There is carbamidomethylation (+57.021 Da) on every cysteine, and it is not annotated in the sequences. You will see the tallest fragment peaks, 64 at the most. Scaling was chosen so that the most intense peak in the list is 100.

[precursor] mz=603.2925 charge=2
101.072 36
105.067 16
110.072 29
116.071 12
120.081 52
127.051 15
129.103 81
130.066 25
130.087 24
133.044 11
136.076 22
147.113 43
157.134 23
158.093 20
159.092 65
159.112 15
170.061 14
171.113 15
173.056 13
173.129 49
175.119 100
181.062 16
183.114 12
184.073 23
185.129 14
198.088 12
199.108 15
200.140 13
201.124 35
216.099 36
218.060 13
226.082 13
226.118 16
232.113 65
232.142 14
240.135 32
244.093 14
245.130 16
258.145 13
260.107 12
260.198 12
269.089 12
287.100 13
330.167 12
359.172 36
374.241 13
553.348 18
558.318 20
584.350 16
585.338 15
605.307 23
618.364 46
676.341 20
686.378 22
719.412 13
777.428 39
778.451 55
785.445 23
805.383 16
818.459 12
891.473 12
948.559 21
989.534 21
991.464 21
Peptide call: DGNEATPFNIK (0.99)
Mods: none | Elemental formula: C52H80N14O19 | Monoisotopic mass: 1204.5724 Da | Matched intensity: 20% | Backbone bonds with an ion: 7 of 10 | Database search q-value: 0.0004 | Measured neutral mass: 1204.570 Da | Residues the ladder does not order: D1-G2, E4-A5, P7-F8
Fragment ions: y1 at 147.113, y2 at 260.198, y3 at 374.241, y5 at 618.364, y6 at 719.412, b2 at 173.056, b3 at 287.100, y1-H2O at 129.103, y1-NH3 at 130.087, b3-H2O at 269.089, immonium F at 120.081

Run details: The sample originates from Neurospora crassa. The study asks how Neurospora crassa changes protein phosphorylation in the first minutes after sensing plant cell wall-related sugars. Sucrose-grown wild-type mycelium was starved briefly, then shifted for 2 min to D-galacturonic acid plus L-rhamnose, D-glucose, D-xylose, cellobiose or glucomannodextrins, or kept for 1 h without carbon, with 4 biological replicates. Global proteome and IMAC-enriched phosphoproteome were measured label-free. The sample: strain: FGSC 2489; genotype: wild type; medium: Vogel's salts, pre-grown on 2% sucrose; treatment: cellobiose; dose: 0.5%; time: 2 minute. Cleavage enzyme: trypsin. Run on Q Exactive.